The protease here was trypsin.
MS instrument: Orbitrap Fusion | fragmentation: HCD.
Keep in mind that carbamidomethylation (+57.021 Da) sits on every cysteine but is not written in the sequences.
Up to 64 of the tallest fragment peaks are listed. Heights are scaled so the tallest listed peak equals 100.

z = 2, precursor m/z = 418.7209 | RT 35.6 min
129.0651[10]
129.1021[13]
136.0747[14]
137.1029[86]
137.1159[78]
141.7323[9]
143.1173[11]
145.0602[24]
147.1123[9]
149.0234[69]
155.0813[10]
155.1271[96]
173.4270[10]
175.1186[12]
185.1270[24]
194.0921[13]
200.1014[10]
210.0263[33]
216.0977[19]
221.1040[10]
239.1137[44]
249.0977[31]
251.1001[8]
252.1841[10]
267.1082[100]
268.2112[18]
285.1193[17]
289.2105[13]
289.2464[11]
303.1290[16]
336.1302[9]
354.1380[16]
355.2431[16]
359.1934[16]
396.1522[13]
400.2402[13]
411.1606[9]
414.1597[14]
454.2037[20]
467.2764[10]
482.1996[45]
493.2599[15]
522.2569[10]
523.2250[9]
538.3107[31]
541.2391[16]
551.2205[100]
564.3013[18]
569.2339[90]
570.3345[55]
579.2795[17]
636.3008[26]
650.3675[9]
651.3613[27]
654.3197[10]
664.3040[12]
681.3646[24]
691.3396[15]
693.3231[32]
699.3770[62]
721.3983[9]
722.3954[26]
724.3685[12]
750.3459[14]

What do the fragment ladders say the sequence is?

The precursor ion (m/z 418.7209, charge 2+) has a neutral mass of 835.427 Da.

Stepping through the y ions from the C-terminus, beginning from water plus a proton (19.018):
y1 155.1271: +136.1093 = K(+8.01)
y2 268.2112: +113.0841 = L/I
y3 355.2431: +87.0319 = S
y? 570.3345: +215.0914 = a gap that may be N + T, or Q + S (this step gives no order)
y? 699.3770: +129.0425 = E
Interval from the last y ion to the full peptide (MH+): 137.06 = H

b series, read from the N-terminus, starting from a proton (1.007):
b2 267.1082: +266.1009 = a gap that may be E + H (this step gives no order)
b3 354.1380: +87.0298 = S
b4 411.1606: +57.0226 = G
b5 482.1996: +71.0390 = A
b6 569.2339: +87.0343 = S
Gap from the last b ion to MH+ - H2O: 249.19 = a gap of unknown composition

HESGASIK[Label:13C(6)15N(2)] matches; calculated mass 835.428 Da. The mass differences alone cannot distinguish L from I.

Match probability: 99%
Assignments:
m/z 129.0651: internal GA
m/z 137.1159: y1-H2O
m/z 145.0602: internal SG
m/z 155.1271: y1
m/z 216.0977: internal SGA
m/z 239.1137: a2
m/z 249.0977: b2-H2O
m/z 267.1082: b2
m/z 268.2112: y2
m/z 285.1193: b6 2+
m/z 303.1290: internal SGAS
m/z 336.1302: b3-H2O
m/z 354.1380: b3
m/z 355.2431: y3
m/z 411.1606: b4
m/z 454.2037: a5
m/z 482.1996: b5
m/z 541.2391: a6
m/z 551.2205: b6-H2O
m/z 569.2339: b6
m/z 570.3345: y6
m/z 664.3040: b7-H2O
m/z 681.3646: y7-H2O
m/z 699.3770: y7